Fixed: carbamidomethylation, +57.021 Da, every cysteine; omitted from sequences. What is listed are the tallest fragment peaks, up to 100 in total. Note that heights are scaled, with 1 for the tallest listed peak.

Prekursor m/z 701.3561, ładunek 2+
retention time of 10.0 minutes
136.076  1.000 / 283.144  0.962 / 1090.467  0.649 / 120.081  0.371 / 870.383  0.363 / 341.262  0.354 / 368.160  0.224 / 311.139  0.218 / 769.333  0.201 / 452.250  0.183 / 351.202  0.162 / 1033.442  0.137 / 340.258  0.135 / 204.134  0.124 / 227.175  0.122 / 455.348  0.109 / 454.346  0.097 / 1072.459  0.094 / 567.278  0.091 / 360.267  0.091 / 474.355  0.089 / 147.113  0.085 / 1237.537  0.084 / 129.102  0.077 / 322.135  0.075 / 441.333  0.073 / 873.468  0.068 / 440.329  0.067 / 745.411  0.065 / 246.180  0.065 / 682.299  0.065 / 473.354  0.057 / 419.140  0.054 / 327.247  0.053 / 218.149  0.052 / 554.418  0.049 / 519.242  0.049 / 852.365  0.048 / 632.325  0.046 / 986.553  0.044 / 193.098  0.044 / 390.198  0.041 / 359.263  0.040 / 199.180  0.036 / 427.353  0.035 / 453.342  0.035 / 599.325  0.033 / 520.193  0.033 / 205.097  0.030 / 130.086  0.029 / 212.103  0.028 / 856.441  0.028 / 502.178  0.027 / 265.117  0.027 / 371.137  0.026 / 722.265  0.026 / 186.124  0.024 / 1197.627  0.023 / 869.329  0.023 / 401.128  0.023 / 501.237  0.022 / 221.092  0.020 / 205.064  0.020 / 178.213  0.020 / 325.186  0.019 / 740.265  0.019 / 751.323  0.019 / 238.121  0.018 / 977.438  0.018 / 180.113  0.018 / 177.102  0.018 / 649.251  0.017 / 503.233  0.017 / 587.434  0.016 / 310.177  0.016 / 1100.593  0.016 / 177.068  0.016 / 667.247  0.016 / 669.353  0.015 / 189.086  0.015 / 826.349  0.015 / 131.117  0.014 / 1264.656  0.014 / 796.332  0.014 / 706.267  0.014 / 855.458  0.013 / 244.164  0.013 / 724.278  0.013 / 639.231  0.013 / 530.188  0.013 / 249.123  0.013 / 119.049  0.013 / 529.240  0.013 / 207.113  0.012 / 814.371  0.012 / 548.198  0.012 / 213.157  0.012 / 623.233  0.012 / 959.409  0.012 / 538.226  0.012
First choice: M[Oxidation]GPNLQLIEGDAK (90%)
Mods: oxidation on M1 | Elemental formula: C59H100N16O21S | Calculated monoisotopic mass: 1400.6970 Da | Error: +0.5 ppm | Matched intensity: 9% | Measured neutral mass: 1400.698 Da
Assigned peaks: 129.102 (y1-H2O); 130.086 (y1-NH3); 147.113 (y1); 177.068 (a2); 205.064 (b2); 218.149 (y2); 390.198 (y4); 519.242 (y5); 529.240 (b5); 599.325 (y11^2); 632.325 (y6); 669.353 (parent-CH4SO^2); 745.411 (y7); 855.458 (y8-H2O); 856.441 (y8-NH3); 873.468 (y8); 986.553 (y9); 1100.593 (y10)

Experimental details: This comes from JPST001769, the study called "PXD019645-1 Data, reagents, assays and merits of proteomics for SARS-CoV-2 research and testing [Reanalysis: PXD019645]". Protein digestion was performed with trypsin. Data were collected on Orbitrap Fusion Lumos.